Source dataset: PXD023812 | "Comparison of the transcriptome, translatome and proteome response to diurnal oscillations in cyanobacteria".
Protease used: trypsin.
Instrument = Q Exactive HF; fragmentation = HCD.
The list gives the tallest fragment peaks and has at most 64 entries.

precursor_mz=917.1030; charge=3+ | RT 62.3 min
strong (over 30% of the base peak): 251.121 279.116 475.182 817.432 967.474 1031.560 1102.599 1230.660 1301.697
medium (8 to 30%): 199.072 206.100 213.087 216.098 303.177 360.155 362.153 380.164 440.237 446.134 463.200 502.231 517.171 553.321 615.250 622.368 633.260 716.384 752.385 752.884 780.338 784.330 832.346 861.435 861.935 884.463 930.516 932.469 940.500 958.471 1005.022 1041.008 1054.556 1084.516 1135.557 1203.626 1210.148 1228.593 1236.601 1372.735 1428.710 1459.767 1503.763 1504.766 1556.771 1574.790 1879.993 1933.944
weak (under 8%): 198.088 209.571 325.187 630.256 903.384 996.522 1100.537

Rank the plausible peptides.
  MFTTTSFPDFDSAAQATLTYLHQR: 99%

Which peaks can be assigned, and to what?
213.087	int PD
251.121	a2
279.116	b2
303.177	y2
360.155	int FPD
362.153	b3-H2O
380.164	b3
440.237	y3
463.200	b4-H2O
475.182	int PDFD
553.321	y4
716.384	y5
817.432	y6
861.435	y15(2+)
861.935	y15(2+) iso1
930.516	y7
958.471	y17-H2O(2+)
967.474	y17(2+)
1031.560	y8
1041.008	y18(2+)
1084.516	y19(2+)
1102.599	y9
1230.660	y10
1301.697	y11
1372.735	y12
1459.767	y13
1556.771	y14-H2O
1574.790	y14
1933.944	y17

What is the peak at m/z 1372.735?
Peak at m/z 1372.735, assigned y12: the last 12 residues (AAQATLTYLHQR), charge 1+.